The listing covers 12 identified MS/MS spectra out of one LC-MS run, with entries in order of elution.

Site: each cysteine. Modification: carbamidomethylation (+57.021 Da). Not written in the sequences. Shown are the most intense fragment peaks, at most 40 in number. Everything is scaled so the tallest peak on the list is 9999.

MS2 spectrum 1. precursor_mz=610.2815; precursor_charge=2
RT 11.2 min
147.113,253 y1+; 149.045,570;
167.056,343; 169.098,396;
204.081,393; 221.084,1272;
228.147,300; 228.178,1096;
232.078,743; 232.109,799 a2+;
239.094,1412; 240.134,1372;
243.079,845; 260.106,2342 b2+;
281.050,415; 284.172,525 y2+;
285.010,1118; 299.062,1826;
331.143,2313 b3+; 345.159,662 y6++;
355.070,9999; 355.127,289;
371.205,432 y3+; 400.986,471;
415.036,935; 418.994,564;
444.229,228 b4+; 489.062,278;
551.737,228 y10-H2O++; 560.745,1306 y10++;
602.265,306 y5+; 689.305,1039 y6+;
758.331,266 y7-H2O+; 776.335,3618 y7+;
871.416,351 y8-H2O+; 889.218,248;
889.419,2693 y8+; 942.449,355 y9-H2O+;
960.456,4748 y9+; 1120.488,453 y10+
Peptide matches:
- VCALSSCASHK [99%]
Chemical formula: C48H82N16O17S2
Monoisotopic mass: 1218.5485 Da
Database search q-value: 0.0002
Order not shown by the fragments: C7-A8

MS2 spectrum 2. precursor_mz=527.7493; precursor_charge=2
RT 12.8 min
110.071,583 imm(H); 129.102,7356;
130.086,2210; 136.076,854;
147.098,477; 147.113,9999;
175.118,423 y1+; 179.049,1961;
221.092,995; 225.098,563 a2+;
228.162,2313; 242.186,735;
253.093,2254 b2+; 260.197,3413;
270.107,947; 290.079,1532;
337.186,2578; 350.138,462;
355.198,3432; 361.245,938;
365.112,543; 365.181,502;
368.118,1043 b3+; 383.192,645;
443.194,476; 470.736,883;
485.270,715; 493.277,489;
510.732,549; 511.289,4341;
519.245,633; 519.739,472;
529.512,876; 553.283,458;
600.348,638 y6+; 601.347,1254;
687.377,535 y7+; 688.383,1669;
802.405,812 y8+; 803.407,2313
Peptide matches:
- DHDSPAGSIR [90%]
Chemical formula: C42H67N15O17
Monoisotopic mass: 1053.4839 Da
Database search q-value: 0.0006
Order not shown by the fragments: D1-H2, P5-I9

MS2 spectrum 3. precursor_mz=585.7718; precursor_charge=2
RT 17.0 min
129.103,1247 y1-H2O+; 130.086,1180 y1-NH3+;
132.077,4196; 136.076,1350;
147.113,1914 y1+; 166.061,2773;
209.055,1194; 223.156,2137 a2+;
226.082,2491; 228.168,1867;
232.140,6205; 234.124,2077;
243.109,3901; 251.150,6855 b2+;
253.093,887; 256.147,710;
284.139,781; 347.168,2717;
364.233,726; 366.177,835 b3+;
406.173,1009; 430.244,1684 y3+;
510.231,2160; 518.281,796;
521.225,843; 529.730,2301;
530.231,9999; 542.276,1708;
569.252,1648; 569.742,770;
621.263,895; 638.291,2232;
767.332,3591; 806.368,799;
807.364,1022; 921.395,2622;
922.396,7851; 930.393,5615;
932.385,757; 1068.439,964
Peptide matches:
- LHDQCSPWK [99%]
Chemical formula: C51H75N15O15S
Monoisotopic mass: 1169.5288 Da
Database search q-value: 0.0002
Order not shown by the fragments: L1-H2, Q4-S6, P7-W8

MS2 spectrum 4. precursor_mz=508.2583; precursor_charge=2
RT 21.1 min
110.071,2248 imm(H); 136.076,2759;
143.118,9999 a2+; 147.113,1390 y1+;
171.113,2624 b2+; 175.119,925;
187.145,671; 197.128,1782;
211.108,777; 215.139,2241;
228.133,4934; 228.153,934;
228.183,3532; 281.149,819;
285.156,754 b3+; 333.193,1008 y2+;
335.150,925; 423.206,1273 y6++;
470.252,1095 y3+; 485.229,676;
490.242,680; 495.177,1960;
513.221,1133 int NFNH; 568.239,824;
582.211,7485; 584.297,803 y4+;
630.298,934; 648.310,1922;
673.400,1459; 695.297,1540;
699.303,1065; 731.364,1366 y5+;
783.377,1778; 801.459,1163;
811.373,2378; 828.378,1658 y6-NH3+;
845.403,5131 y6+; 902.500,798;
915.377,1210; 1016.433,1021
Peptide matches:
- AVNFNHWK [99%]
Chemical formula: C48H66N14O11
Monoisotopic mass: 1014.5035 Da
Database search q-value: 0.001
Order not shown by the fragments: A1-V2
Probably co-isolated: ELAGHTGYLSCCR [z=3] - 175.119 -> y1+, 335.150 -> y2+, 495.177 -> y3+, 582.211 -> y4+, 695.297 -> y5+, 915.377 -> y7+, 1016.433 -> y8+

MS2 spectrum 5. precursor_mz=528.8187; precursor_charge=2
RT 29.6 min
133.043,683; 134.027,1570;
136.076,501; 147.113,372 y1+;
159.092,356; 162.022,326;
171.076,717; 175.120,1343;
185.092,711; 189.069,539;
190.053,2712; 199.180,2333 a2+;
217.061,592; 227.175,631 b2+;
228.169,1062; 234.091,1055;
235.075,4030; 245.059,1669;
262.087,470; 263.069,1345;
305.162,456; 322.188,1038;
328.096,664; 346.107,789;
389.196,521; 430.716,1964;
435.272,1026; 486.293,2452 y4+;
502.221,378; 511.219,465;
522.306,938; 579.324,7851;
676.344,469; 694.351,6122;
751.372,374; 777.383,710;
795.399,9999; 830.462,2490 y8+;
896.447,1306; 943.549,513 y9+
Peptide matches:
- ILGTSVPIEK [90%]
Chemical formula: C48H85N11O15
Monoisotopic mass: 1055.6227 Da
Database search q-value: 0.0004
Order not shown by the fragments: G3-V6, P7-E9
Probably co-isolated: CTTDGSLFR [z=2] - 175.120 -> y1+, 262.087 -> b2+, 322.188 -> y2+, 435.272 -> y3+, 522.306 -> y4+, 579.324 -> y5+, 694.351 -> y6+, 795.399 -> y7+, 896.447 -> y8+

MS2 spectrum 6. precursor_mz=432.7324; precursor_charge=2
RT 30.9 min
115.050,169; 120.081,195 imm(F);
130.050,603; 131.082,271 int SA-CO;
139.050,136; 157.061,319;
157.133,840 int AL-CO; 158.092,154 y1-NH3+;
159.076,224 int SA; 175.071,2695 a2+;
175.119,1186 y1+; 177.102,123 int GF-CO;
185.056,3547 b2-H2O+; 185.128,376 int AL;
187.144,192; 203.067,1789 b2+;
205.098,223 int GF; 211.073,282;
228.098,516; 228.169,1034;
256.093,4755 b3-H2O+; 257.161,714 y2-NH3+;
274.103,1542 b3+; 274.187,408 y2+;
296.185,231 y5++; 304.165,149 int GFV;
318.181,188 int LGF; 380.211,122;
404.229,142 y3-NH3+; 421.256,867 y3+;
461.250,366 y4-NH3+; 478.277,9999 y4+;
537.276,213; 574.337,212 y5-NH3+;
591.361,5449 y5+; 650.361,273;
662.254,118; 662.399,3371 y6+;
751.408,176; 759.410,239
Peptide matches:
- DSALGFVR [99%]
Chemical formula: C38H61N11O12
Monoisotopic mass: 863.4501 Da
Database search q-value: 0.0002
Order not shown by the fragments: D1-S2

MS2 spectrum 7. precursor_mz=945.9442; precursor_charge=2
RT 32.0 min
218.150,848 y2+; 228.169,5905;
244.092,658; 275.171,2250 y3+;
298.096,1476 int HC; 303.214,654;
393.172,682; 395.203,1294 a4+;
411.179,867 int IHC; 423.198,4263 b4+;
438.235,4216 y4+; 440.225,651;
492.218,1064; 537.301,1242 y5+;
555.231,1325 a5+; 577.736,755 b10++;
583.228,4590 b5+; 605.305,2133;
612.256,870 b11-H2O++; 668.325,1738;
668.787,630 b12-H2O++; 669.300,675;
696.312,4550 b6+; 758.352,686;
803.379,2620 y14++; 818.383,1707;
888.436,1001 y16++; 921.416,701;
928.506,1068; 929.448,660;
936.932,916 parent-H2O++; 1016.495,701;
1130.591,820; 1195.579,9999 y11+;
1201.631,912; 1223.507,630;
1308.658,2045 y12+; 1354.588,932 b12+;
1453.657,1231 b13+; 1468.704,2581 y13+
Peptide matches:
- DGIHCLPCNSSLVYGAK [99%]
Chemical formula: C80H127N23O26S2
Monoisotopic mass: 1889.8764 Da
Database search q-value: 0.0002
Order not shown by the fragments: G2-I3, P7-S10, S11-L12, A16-K17

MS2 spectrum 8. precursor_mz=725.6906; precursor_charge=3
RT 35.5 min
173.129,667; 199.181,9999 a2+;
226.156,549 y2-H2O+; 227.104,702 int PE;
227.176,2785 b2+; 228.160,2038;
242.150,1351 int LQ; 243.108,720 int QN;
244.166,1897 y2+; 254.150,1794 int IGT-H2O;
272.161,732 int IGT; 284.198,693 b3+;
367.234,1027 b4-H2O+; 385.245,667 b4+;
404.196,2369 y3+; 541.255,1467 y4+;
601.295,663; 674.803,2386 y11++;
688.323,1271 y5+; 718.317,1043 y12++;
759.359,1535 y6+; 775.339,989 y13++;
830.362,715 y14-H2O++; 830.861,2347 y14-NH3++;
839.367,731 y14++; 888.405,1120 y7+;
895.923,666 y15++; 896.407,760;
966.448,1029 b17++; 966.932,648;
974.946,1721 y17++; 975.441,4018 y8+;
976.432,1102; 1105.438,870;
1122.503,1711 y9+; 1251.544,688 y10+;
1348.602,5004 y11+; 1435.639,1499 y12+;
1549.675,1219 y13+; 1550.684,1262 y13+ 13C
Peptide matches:
- IIGTLQNSPEFSEAFHCPK [99%]
Chemical formula: C97H147N25O30S
Monoisotopic mass: 2174.0466 Da
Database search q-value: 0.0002
Order not shown by the fragments: P18-K19

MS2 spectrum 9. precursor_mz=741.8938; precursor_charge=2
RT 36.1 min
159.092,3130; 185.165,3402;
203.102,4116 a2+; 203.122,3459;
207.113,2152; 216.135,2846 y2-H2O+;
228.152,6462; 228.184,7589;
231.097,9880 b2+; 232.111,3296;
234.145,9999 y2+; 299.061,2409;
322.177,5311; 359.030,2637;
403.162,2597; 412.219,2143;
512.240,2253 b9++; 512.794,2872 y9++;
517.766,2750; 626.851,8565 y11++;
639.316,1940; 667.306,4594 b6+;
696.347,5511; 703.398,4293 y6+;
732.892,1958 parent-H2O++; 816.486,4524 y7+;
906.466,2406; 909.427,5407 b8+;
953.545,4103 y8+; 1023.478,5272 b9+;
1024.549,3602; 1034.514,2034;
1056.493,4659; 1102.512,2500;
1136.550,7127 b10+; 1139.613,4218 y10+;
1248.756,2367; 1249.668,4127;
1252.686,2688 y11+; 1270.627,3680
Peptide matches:
- TELDAHLENLLSK [99%]
Chemical formula: C64H107N17O23
Monoisotopic mass: 1481.7726 Da
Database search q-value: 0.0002
Order not shown by the fragments: T1-E2, S12-K13

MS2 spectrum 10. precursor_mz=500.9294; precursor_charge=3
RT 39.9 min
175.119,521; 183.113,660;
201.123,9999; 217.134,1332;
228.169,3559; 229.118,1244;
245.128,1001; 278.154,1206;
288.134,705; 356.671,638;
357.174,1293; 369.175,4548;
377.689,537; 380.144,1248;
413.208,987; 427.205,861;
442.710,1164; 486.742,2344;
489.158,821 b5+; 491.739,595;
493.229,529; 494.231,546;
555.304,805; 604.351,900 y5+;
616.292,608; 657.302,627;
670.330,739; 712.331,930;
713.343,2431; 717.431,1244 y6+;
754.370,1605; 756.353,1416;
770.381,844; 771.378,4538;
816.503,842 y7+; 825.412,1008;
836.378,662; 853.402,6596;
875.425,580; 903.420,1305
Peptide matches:
- NDSGDPVVIACLIK [90%]
Chemical formula: C64H109N17O22S
Monoisotopic mass: 1499.7654 Da
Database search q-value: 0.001
Order not shown by the fragments: N1-D5, P6-V7, A10-K14

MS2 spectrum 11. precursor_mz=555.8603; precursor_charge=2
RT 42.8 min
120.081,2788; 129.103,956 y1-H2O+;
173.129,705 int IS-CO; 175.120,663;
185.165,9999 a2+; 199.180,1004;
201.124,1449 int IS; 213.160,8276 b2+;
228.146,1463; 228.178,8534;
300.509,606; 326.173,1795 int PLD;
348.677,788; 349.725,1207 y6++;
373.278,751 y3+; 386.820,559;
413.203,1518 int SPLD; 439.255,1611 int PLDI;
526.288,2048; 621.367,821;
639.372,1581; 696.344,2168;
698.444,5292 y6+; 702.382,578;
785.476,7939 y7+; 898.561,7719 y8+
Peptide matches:
- VLISPLDIIK [90%]
Chemical formula: C53H95N11O14
Monoisotopic mass: 1109.7060 Da
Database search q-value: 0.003
Order not shown by the fragments: V1-L2, P5-D7, I8-K10

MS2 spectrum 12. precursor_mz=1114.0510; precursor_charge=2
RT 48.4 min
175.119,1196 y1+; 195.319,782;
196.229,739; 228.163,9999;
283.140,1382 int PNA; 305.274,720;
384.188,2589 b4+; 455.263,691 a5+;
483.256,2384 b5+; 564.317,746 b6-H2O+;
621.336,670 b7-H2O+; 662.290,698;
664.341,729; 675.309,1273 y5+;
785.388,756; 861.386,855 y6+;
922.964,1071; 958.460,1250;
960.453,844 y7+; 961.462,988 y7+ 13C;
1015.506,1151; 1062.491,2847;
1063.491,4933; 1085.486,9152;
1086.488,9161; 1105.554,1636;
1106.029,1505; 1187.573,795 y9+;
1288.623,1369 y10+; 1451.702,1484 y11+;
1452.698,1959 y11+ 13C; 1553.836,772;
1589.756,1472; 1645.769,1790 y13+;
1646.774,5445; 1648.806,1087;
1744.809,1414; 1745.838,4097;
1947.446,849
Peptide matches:
- TPNAVVGHYTQVVWYSSYR [99%]
Chemical formula: C103H147N27O29
Monoisotopic mass: 2226.0858 Da
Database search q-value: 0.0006
Order not shown by the fragments: T1-A4, G7-H8, Q11-V12, Y15-Y18

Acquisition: Sample from Equus caballus. Ejaculates separated into seminal plasma and sperm pellet; proteins digested and analysed by Vanquish nanoLC with Orbitrap Exploris 240 in DDA mode; Sequest HT search against horse UniProt proteome, 1% FDR. Sample conditions: material: spermatozoa (semen pellet). Proteolytic enzyme: trypsin. The technique used to fragment the peptides was HCD.